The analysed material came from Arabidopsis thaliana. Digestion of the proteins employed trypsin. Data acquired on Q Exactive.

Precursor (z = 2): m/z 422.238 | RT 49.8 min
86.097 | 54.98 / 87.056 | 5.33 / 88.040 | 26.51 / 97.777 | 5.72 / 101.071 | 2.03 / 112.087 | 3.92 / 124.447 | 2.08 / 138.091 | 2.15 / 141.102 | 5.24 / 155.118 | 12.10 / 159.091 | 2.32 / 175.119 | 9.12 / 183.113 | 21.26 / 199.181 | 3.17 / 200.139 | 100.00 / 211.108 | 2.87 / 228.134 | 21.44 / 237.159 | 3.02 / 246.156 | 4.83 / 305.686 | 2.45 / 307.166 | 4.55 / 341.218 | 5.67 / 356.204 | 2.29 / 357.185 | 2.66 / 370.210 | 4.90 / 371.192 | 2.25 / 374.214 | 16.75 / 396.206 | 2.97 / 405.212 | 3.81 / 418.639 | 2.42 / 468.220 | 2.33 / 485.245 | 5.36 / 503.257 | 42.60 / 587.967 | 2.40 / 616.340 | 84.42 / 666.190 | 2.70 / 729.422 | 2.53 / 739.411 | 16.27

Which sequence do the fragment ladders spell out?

The precursor m/z of 422.238 at charge 2+ translates to a neutral mass of 842.461 Da.

y series, C-terminal end first, starting from the mass of water plus a proton (19.018):
y1 175.119: +156.101 = R
y2 246.156: +71.037 = A
y3 374.214: +128.058 = Q
y4 503.257: +129.043 = E
y5 616.340: +113.083 = L/I
y6 729.422: +113.082 = L/I
MH+ minus the last y ion: 114.05 = N

b series read N-terminus first; origin at a proton (1.007):
b2 228.134: +227.127 = a gap, perhaps A + R, or L/I + N, or Q + V
b3 341.218: +113.084 = L/I

With a calculated mass of 842.461 Da, NLLEQAR is the matched peptide. The ladders do not distinguish L from I.

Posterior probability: 0.99
Annotation:
- imm L/I, 86.097
- a1, 87.056
- imm Q, 101.071
- imm R-NH3, 112.087
- y1, 175.119
- a2, 200.139
- b2-NH3, 211.108
- b2, 228.134
- y2, 246.156
- b3, 341.218
- y3-H2O, 356.204
- y3-NH3, 357.185
- int. LEQ, 371.192
- y3, 374.214
- y4-H2O, 485.245
- y4, 503.257
- y5, 616.340
- y6, 729.422